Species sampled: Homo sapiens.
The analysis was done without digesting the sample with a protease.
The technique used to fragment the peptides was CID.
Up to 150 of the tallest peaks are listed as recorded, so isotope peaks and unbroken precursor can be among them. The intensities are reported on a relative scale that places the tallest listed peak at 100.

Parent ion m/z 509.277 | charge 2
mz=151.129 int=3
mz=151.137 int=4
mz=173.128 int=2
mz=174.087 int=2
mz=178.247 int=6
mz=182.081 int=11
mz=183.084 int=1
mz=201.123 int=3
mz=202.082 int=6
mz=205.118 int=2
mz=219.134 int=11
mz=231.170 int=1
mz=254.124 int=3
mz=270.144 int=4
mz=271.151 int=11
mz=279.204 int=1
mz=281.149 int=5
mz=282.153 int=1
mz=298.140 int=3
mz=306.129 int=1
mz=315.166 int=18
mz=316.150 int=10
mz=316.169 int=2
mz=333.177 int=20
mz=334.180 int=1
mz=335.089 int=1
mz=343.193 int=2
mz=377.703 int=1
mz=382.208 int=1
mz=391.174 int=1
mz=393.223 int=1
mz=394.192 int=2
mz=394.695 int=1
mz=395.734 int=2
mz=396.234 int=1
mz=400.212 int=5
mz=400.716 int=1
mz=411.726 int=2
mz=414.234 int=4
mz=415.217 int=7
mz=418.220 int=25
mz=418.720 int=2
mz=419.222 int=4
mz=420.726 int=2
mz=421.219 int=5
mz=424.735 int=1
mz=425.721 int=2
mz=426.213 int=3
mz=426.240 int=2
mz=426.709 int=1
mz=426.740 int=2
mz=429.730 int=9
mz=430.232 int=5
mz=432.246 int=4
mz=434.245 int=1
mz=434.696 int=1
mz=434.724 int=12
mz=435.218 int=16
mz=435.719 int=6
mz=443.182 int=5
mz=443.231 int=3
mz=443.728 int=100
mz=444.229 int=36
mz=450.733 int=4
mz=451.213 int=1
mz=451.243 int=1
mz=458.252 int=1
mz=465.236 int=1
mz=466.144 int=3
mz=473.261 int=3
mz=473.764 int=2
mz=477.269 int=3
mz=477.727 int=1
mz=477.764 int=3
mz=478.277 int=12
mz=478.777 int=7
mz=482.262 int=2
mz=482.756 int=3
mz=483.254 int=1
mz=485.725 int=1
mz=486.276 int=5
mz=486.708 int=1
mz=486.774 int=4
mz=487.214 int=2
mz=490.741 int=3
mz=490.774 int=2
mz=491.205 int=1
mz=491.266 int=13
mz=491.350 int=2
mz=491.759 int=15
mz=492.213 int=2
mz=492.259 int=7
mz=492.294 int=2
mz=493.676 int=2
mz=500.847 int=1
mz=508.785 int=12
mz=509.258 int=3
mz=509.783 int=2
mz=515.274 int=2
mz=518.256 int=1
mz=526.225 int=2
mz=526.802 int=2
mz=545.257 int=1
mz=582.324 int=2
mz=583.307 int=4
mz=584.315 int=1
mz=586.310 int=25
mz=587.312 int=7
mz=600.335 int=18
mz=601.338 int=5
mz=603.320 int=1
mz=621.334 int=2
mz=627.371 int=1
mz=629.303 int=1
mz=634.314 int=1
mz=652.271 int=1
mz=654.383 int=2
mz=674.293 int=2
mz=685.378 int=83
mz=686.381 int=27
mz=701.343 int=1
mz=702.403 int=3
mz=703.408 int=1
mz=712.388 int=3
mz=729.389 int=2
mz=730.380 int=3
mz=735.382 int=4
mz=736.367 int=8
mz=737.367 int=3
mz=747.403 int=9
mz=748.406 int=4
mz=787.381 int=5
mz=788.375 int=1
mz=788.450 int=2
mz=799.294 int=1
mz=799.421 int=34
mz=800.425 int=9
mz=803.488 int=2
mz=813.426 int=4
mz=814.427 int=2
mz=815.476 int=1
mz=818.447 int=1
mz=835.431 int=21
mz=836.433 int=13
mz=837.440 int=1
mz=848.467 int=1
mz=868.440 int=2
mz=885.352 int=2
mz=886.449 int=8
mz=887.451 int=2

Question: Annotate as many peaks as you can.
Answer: 219.134 y2 +SL; 333.177 y3 +N; 432.246 y4 +V; 600.335 y6 +PA; 747.403 y7 +F; 271.151 b2 +NR; 418.220 b3 +F; 515.274 b4 +P; 586.310 b5 +A; 685.378 b6 +V; 343.193 b6 2+; 799.421 b7 +N; 400.212 b7 2+; 886.449 b8 +S; 443.728 b8 2+; 201.123 y2-H2O; 315.166 y3-H2O; 316.150 y3-NH3; 414.234 y4-H2O; 415.217 y4-NH3; 582.324 y6-H2O; 583.307 y6-NH3; 729.389 y7-H2O; 730.380 y7-NH3; 254.124 b2-NH3; 868.440 b8-H2O; 434.724 b8-H2O 2+; 435.218 b8-NH3 2+; 174.087 int(NS-CO); 202.082 int(NS); 382.208 int(PAVN); 316.169 y3-H2O iso1; 334.180 y3 iso1; 400.716 b7 2+ iso1; 419.222 b3 iso1; 435.719 b8-NH3 2+ iso1; 444.229 b8 2+ iso1; 584.315 y6-NH3 iso1; 587.312 b5 iso1; 601.338 y6 iso1; 686.381 b6 iso1; 748.406 y7 iso1; 800.425 b7 iso1; 887.451 b8 iso1

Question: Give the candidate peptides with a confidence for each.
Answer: NRFPAVNSL
Confidence: firm, 99%